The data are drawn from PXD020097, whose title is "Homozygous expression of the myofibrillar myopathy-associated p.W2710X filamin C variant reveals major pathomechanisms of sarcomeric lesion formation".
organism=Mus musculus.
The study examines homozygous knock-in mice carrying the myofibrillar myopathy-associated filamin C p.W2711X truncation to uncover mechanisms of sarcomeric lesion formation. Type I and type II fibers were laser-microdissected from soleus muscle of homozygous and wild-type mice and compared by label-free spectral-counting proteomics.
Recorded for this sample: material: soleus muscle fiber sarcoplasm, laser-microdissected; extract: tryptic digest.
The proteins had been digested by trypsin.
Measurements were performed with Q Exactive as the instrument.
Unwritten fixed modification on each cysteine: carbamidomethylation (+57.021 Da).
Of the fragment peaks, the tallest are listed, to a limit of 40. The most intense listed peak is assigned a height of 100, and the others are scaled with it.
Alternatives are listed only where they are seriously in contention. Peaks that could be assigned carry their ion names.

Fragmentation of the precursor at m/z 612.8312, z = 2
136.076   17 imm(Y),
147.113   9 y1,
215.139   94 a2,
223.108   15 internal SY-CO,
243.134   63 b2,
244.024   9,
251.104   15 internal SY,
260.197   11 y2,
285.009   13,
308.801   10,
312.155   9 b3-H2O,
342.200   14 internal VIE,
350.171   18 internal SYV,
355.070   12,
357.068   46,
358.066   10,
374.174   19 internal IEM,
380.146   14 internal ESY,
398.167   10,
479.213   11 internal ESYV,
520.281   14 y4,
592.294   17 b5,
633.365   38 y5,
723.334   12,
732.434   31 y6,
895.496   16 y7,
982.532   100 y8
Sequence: IESYVIEMLK 0.99
Theoretical neutral mass: 1223.6472 Da | Error: +0.6 ppm | Intensity explained: 81% | Bonds covered: 7 of 9 | Protein match: Titin (Ttn, A2ASS6) | Organism: Mus musculus